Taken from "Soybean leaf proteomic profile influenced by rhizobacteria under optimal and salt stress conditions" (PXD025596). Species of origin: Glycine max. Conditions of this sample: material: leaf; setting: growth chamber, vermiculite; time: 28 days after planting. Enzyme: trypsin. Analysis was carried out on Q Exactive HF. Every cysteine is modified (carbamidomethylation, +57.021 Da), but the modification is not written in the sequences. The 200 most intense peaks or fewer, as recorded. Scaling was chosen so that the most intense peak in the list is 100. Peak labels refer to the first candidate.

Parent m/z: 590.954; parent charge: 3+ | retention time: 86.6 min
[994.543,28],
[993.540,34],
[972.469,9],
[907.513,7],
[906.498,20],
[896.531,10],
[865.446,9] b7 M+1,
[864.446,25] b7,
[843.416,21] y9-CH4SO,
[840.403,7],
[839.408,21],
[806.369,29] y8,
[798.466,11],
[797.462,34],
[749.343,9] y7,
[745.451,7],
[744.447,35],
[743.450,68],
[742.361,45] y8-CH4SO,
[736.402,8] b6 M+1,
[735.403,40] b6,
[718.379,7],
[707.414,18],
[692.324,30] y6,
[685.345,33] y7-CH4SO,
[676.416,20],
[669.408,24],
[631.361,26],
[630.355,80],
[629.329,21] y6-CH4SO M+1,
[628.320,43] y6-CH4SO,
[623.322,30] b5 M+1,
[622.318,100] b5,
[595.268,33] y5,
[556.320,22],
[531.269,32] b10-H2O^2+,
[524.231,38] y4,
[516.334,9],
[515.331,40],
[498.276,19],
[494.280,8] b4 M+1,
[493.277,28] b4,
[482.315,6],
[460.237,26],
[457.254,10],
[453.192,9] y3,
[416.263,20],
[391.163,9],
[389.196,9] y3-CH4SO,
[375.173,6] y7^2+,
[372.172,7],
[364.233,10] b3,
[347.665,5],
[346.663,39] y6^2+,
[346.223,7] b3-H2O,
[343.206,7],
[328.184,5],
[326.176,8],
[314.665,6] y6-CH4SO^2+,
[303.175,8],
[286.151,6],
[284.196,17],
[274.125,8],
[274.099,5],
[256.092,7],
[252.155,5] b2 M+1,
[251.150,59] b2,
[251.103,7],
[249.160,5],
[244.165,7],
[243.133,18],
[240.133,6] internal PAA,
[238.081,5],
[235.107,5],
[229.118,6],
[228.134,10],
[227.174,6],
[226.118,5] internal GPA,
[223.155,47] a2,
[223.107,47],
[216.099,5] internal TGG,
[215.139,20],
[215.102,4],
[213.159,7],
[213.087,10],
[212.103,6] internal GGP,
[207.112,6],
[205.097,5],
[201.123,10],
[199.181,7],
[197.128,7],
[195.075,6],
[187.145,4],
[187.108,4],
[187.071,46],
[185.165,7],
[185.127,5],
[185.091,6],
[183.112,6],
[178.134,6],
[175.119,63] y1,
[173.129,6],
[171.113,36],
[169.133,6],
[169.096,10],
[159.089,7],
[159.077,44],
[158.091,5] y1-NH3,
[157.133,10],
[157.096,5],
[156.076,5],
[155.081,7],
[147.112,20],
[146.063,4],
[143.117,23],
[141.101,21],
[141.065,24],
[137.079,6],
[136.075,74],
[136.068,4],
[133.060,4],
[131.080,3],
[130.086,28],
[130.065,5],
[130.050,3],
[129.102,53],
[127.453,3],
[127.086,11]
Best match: HILEEIETGGPAAMM[+15.9949]R
Posterior probability: 60%
Not ruled out: HILEEIETGGPAAM[+15.9949]MR, probability 35%
Precursor neutral mass: 1769.840 Da